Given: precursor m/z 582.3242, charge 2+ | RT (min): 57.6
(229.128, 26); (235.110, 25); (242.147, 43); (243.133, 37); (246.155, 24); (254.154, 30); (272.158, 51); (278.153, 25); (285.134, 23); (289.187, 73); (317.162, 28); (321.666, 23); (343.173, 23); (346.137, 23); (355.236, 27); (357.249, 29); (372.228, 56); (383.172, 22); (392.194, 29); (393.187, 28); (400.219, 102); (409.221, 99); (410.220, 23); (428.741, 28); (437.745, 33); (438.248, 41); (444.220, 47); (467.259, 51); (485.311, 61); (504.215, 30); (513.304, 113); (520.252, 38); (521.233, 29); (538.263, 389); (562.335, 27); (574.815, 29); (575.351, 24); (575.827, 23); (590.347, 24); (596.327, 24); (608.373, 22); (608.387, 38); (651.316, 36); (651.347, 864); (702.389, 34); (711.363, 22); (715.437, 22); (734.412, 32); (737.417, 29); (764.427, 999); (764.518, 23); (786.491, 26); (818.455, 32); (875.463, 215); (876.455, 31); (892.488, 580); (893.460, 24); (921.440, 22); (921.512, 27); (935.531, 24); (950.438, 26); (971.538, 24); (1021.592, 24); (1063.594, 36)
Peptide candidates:
- TGLQLLEYAR [firm, 99%]
PTMs: none | Chemical formula: C52H86N14O16 | Monoisotopic mass: 1162.6346 Da | Precursor mass error: -0.7 ppm | Measured neutral mass: 1162.634 Da | Residues the ladder does not order: T1-L3, A9-R10
Peak assignments: y2 246.155; y3 409.221; y4 538.263; y5 651.347; y6 764.427; y7 892.488; b3 272.158; b4 400.219; b5 513.304; y2-NH3 229.128; y3-NH3 392.194; y4-H2O 520.252; y4-NH3 521.233; y7-NH3 875.463; y7-H2O(2+) 437.745; b3-H2O 254.154; b6-H2O 608.373; b7-H2O 737.417; a5 485.311; YA internal 235.110; LE internal 243.133; LQL internal 355.236

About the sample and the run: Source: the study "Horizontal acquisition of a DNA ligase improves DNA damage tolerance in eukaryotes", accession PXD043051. Sample species: Adineta vaga. The peptides come from proteins digested with trypsin. Source instrument: timsTOF Pro.